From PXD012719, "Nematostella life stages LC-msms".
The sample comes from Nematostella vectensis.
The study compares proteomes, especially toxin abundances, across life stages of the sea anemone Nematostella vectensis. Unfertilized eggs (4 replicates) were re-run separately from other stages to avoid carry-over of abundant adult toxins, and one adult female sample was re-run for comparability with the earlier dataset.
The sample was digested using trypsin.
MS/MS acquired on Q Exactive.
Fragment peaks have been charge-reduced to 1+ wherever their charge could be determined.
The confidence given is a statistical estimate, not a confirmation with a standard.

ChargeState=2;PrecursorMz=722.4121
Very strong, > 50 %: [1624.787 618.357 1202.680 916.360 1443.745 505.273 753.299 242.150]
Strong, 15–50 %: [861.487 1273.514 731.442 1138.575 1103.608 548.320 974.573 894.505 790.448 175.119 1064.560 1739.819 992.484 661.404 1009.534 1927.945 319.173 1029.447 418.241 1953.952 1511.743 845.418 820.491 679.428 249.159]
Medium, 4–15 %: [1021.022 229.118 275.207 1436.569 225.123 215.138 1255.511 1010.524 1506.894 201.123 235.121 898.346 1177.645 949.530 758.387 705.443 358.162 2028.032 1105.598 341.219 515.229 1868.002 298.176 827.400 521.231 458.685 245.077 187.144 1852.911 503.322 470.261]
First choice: IQVELAEIPYIR (confidence 0.99)
PTMs: none | Elemental formula: C67H110N16O19 | Calculated mass: 1442.8133 Da | Precursor mass error: -2.5 ppm | Explained intensity: 26% | Bonds covered: 8 of 11
Assigned peaks:
ion	m/z
y10	1202.680
b2	242.150
y7	861.487
y9	1103.608
y4	548.320
y8	974.573
y6	790.448
y1	175.119
y5	661.404
b2-NH3	225.123
b3	341.219
b4	470.261